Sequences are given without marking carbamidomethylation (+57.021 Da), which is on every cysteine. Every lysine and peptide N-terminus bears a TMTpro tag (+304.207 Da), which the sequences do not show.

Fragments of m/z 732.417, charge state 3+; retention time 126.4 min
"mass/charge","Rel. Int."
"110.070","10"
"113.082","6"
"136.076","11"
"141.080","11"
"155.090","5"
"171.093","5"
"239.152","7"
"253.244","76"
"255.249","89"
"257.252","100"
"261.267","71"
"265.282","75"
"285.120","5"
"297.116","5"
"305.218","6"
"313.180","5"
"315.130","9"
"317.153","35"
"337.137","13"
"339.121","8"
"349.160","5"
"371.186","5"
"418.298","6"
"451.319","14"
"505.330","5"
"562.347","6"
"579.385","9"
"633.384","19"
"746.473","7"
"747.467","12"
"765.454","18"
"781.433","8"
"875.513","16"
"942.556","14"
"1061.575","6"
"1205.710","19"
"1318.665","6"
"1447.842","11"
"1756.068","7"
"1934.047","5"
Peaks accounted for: 418.298 -> b1; 451.319 -> y1; 505.330 -> b2; 562.347 -> y2-NH3; 579.385 -> y2; 633.384 -> b3; 746.473 -> b4; 765.454 -> y3; 875.513 -> b5; 1061.575 -> b7
Potential peptides:
1. LSQLEGEQQLWQK 90%
Molecular formula: C86[13C]14H161N21[15N]4O29 | Calculated monoisotopic mass: 2194.2243 Da | Explained intensity: 14% | Bond coverage: 9 of 12 | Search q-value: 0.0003

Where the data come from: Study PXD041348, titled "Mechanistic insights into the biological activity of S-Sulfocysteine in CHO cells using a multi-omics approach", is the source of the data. The sample material stems from Cricetulus griseus. Sample conditions: run type: fraction series; strain: CHO-K1 GS; material: cells; extract: tryptic peptides, high pH reversed-phase fraction; fraction: fraction 3. Digestion was done with trypsin. The instrument used was timsTOF Pro.